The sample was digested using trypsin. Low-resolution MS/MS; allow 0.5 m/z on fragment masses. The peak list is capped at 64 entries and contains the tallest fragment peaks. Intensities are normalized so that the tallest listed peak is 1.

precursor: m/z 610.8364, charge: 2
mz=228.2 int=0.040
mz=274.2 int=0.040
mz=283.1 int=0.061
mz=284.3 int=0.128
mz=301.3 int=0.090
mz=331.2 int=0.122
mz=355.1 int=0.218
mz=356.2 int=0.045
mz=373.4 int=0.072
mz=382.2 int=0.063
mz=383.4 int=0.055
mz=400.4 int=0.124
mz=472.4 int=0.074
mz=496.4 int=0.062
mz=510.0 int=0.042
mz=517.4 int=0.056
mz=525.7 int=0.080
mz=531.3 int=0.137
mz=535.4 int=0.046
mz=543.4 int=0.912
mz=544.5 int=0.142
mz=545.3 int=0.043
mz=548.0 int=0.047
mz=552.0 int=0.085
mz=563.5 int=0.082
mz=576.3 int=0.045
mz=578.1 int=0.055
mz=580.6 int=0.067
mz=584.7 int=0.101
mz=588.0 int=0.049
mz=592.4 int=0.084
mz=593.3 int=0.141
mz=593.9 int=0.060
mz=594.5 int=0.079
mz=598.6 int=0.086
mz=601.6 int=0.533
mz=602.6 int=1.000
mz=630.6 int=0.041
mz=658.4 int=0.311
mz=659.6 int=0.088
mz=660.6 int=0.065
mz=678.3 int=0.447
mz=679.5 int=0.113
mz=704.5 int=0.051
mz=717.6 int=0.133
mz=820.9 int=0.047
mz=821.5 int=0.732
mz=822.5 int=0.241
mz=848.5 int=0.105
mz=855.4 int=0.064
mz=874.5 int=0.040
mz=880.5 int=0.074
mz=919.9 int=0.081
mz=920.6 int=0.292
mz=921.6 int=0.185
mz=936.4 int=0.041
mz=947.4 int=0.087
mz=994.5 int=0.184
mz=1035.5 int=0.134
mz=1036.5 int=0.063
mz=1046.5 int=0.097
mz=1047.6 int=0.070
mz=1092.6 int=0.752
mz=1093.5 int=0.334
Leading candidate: KGDVYDAVVVR (99%)
PTMs: none
Elemental formula: C54H89N15O17
Precursor error: +1.8 ppm
Bond coverage: 10 of 10
Neutral mass: 1219.658 Da
Stretches of unproven order: none
Ion assignments: 274.2 -> y2, 283.1 -> b3-H2O, 301.3 -> b3, 373.4 -> y3, 382.2 -> b4-H2O, 400.4 -> b4, 472.4 -> y4, 543.4 -> y5, 544.5 -> y5 13C, 601.6 -> precursor-H2O²⁺, 658.4 -> y6, 659.6 -> y6 13C, 678.3 -> b6, 679.5 -> b6 13C, 821.5 -> y7, 822.5 -> y7 13C, 848.5 -> b8, 920.6 -> y8, 921.6 -> y8 13C, 947.4 -> b9, 1035.5 -> y9, 1036.5 -> y9 13C, 1046.5 -> b10, 1047.6 -> b10 13C, 1092.6 -> y10, 1093.5 -> y10 13C